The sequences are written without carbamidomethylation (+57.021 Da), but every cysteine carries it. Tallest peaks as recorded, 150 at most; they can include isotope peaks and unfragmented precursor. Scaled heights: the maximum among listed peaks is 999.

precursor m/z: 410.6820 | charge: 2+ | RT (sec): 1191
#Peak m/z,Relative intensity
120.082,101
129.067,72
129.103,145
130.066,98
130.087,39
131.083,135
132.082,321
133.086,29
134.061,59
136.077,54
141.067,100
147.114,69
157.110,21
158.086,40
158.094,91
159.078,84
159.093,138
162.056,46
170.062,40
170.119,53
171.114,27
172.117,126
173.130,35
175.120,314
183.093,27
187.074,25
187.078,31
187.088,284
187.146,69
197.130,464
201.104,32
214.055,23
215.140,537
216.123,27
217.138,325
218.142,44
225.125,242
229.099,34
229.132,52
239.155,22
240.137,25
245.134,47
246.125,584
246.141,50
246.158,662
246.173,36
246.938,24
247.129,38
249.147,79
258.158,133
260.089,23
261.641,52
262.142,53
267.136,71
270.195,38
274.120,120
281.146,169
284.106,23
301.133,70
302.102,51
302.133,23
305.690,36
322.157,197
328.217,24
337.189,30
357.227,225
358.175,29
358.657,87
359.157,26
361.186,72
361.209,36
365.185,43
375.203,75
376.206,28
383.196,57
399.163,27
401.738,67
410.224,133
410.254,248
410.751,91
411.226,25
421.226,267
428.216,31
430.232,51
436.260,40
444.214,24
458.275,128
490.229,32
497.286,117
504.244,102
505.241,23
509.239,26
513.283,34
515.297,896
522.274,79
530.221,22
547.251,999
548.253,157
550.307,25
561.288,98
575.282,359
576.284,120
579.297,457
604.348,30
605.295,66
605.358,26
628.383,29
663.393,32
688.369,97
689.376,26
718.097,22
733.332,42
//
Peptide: SWGEDAR
How sure: 0.99
Other candidates: n/a
Modified residues: none
Theoretical neutral mass: 819.3511 Da
Error: -2.0 ppm
Cleavages seen: 6 of 6
Precursor neutral mass: 819.349 Da
Stretches of unproven order: none
Peak assignments: [(547.251, "y5"), (246.158, "y2"), (246.125, "a2"), (175.120, "y1"), (548.253, "y5 iso1"), (159.093, "W immonium"), (274.120, "b2"), (158.094, "y1-17"), (358.657, "y6-17(2+)"), (361.186, "y3"), (229.132, "y2-17"), (302.102, "internal-GED"), (733.332, "y6"), (490.229, "y4"), (359.157, "y6-17(2+) iso1"), (530.221, "y5-17"), (157.110, "y1-18")]

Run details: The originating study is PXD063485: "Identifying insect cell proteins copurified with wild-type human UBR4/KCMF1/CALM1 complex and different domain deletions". Species of origin: Trichoplusia ni. Sample details: strain: High Five cells; material: purified recombinant human UBR4/KCMF1/CALM1 complex with copurified insect proteins; extract: HisTrap affinity and size-exclusion purification. Cleaved with trypsin. MS instrument: Orbitrap Exploris 480 | fragmentation: HCD.